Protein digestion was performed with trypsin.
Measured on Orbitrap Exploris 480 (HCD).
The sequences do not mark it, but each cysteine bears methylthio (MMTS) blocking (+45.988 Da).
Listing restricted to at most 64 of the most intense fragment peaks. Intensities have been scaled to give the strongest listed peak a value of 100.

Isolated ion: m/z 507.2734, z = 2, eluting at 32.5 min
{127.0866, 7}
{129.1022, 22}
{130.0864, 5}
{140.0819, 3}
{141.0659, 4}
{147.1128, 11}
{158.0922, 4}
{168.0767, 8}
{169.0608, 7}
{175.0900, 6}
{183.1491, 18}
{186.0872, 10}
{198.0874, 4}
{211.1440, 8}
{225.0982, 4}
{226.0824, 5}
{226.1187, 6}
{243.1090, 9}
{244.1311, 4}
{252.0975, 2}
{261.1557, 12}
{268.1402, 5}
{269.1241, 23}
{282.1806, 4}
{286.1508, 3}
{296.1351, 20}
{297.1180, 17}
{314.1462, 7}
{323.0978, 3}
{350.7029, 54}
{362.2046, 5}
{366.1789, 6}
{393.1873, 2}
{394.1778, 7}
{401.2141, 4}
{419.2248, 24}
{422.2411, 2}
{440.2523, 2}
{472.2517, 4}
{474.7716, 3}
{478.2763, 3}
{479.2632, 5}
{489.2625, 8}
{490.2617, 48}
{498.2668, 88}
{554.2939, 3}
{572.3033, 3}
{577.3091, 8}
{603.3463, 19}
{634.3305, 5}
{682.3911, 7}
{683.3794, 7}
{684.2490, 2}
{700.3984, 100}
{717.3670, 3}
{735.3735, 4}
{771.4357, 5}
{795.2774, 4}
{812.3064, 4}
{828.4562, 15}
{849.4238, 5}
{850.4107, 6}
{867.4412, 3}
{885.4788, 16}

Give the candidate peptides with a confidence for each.
QNALTQNPK, fairly confident, 85% / anything else, doubtful, 15%

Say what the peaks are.
700.3984 is y6, 498.2668 is p-H2O++, 350.7029 is y6++, 129.1022 is y1-H2O, 296.1351 is b3-H2O, 297.1180 is b3-NH3, 885.4788 is y8, 147.1128 is y1, 186.0872 is int(NA), 243.1090 is b2, 314.1462 is b3, 682.3911 is y6-H2O, 850.4107 is b8-NH3, 226.0824 is b2-NH3, 849.4238 is b8-H2O, 130.0864 is y1-NH3, 771.4357 is y7, 158.0922 is int(NA-CO), 225.0982 is b2-H2O, 286.1508 is a3

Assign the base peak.
At m/z 700.3984 the ion is y6, which denotes the last 6 residues (LTQNPK), charge 1+.